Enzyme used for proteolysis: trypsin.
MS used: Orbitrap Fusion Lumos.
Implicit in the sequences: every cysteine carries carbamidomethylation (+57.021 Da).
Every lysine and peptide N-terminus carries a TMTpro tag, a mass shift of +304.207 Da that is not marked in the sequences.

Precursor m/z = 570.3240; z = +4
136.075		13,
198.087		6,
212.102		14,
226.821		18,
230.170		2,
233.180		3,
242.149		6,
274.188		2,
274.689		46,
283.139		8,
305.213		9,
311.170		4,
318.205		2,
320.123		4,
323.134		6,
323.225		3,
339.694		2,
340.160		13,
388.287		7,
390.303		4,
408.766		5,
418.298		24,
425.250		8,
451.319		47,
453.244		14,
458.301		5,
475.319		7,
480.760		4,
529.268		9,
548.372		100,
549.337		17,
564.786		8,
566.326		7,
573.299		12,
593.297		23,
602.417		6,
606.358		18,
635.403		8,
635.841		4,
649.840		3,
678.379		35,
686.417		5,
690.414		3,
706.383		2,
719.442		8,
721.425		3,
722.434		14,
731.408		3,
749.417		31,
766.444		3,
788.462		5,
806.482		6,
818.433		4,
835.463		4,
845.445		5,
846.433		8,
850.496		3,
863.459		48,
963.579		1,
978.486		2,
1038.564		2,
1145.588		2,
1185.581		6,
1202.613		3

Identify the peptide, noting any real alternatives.
LMEANPNAGIIQSSPK - 99%

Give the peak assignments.
  548.372 y2
  863.459 b5
  451.319 y1
  274.689 y2^2
  678.379 b3
  749.417 b4
  418.298 b1
  549.337 b2
  722.434 y4
  212.102 internal-NP
  453.244 internal-PNAGI
  340.160 internal-PNAG
  305.213 whole tag
  846.433 b5-NH3
  283.139 internal-ANP
  635.403 y3
  566.326 internal-PNAGII
  242.149 internal-IQ
  1185.581 b9-NH3
  845.445 b5-H2O
  835.463 a5
  390.303 a1
  1202.613 b9
  721.425 a4
  731.408 b4-H2O
  850.496 y5
  318.205 y3^2
  1145.588 b8
  963.579 y6

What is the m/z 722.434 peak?
The annotation at m/z 722.434 is y4, which stands for the last 4 residues (SSPK), charge 1+.